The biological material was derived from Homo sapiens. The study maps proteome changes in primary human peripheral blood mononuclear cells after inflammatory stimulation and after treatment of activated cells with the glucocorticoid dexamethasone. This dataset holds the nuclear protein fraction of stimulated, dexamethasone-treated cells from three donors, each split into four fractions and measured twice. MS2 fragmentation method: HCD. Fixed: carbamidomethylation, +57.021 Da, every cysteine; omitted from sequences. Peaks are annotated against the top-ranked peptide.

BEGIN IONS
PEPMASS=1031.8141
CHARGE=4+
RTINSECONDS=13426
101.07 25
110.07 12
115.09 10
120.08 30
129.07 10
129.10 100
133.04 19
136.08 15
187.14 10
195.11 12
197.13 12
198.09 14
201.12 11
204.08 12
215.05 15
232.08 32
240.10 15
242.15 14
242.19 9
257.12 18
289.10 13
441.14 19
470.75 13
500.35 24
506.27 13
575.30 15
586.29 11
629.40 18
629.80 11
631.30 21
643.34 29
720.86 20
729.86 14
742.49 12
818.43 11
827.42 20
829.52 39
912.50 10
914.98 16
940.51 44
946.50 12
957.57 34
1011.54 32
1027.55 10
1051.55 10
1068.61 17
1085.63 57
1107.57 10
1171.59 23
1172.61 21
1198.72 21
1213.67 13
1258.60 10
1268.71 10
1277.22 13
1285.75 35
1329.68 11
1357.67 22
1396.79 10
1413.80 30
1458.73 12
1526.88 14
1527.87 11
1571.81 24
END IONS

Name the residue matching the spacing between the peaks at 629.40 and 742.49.
Gap: 113.09 | Match: leucine or isoleucine (L/I) | Residue mass: 113.08

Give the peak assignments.
500.35 y4
629.40 y5 +E
742.49 y6 +I
829.52 y7 +S
957.57 y8 +Q
1085.63 y9 +Q
1198.72 y10 +I
1285.75 y11 +S
1413.80 y12 +Q
1526.88 y13 +I
1277.22 y22^2+
232.08 b2 +AC
289.10 b3 +G
631.30 b6 +VSR
827.42 b8 +PV
940.51 b9 +I
470.75 b9^2+
1011.54 b10 +A
506.27 b10^2+
586.29 b11^2+ +C
1258.60 b12 +S
629.80 b12^2+
1357.67 b13 +V
1458.73 b14 +T
729.86 b14^2+
1571.81 b15 +I
914.98 b17^2+ +KE
1107.57 b21^2+
1068.61 y9-17
1268.71 y11-17
1396.79 y12-17
720.86 b14-18^2+
204.08 a2
1329.68 a13
1027.55 precursor-17^4+
197.13 int(PV)
201.12 int(VT)
242.15 int(QL)
242.19 int(IK)
257.12 int(QQ)
101.07 Q immonium
133.04 C(cam) immonium

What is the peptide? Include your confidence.
1) ACGVSRPVIACSVTIKEGSQLKQQIQSIQQSIERLLV | near certain, 99%

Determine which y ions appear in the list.
y4, y5, y6, y7, y8, y9, y10, y11, y12, y13 and y22.

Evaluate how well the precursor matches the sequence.
m/z calculated: 1031.8134. Resulting error: +0.7 ppm.

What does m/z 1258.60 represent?
The peak at m/z 1258.60 is assigned to b12, which represents the first 12 residues (ACGVSRPVIACS), charge 1+.